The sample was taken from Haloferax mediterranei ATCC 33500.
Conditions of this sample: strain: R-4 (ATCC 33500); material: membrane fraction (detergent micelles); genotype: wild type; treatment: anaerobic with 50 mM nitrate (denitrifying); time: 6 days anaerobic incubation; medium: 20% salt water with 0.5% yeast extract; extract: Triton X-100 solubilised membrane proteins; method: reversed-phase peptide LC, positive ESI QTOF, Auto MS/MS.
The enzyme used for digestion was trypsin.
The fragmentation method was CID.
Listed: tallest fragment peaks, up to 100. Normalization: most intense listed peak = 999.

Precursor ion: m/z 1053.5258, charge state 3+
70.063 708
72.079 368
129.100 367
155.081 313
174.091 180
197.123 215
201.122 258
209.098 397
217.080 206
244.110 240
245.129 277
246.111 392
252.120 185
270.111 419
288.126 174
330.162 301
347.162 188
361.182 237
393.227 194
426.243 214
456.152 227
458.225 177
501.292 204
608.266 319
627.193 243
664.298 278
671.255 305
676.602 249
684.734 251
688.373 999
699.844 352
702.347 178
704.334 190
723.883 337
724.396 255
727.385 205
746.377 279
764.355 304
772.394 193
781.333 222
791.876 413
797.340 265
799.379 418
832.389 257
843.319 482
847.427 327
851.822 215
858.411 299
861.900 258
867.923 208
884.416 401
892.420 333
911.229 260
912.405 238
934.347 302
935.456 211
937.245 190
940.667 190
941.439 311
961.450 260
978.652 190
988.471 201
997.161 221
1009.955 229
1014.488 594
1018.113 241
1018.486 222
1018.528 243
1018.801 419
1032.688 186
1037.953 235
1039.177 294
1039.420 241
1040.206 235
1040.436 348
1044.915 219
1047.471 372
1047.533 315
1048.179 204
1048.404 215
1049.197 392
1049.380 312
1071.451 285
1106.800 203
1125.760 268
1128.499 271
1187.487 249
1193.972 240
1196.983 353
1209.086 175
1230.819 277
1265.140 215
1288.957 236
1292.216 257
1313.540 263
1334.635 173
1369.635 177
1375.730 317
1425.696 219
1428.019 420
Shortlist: {"SGETEDTTIAHLAVATDAPFIK[Carbamyl]TGTVQGER": 0.40, "anything else": 0.60}
Observed mass: 3157.556 Da
Fragment annotation: 688.373 (y12++), 70.063 (P immonium), 1014.488 (b20++), 799.379 (b16++), 246.111 (a3), 72.079 (V immonium), 723.883 (y13++), 892.420 (b18++), 847.427 (y8), 1375.730 (y12), 1047.533 (precursor-H2O+++), 746.377 (y7), 245.129 (y4++), 1018.528 (y9), 361.182 (y3), 1425.696 (b14), 393.227 (internal AHLA), 772.394 (y14-H2O++), 704.334 (b14-H2O++)